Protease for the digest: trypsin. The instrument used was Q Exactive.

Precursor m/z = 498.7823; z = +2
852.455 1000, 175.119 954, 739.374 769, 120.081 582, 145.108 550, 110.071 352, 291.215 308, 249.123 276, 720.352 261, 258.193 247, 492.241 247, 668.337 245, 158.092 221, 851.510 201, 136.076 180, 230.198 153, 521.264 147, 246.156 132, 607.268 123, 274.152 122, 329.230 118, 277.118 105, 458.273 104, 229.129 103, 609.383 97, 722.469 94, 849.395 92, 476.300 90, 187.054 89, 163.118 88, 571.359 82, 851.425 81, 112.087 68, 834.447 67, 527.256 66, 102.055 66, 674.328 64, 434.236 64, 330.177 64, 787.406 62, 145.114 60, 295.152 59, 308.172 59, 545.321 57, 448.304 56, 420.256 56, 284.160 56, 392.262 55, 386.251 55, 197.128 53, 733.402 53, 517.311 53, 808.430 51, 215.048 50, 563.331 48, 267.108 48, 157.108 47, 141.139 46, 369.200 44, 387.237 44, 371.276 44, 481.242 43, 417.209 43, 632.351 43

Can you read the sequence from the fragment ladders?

At charge 2+, a precursor m/z of 498.7823 gives a neutral mass of 995.550 Da.

y ions, from the C-terminus, starting at water plus a proton (19.018):
y1 175.119: +156.101 = R
y2 246.156: +71.037 = A
y4 434.236: +188.080 = perhaps G + M, or S + T (order unknown)
y5 521.264: +87.028 = S
y6 668.337: +147.073 = F
y7 739.374: +71.037 = A
How far from the last y ion to MH+? 257.18 = L/I with the terminal +144.10

b series, N-terminal end first, starting from the mass of a proton (1.007):
b1 258.193: +257.186 = L/I with the terminal +144.10
b2 329.230: +71.037 = A
b3 476.300: +147.070 = F
b4 563.331: +87.031 = S

That gives [iTRAQ4plex]-LAFS[188.080 Da]AR; these steps do not settle the rest. L = Leu or Ile.

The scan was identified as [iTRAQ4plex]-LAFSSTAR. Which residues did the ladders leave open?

188.080 Da is ST, whose residues add up to 188.080.
Calculated mass 995.552 Da; observed 995.550 Da.

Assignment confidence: firm
Peak labels: 112.087 (R-NH3 immonium); 120.081 (F immonium); 145.108 (whole tag); 157.108 (y1-H2O); 158.092 (y1-NH3); 175.119 (y1); 229.129 (y2-NH3); 230.198 (a1); 246.156 (y2); 258.193 (b1); 329.230 (b2); 330.177 (y3-NH3); 417.209 (y4-NH3); 434.236 (y4); 448.304 (a3); 476.300 (b3); 521.264 (y5); 545.321 (b4-H2O); 563.331 (b4); 632.351 (b5-H2O); 668.337 (y6); 733.402 (b6-H2O); 739.374 (y7)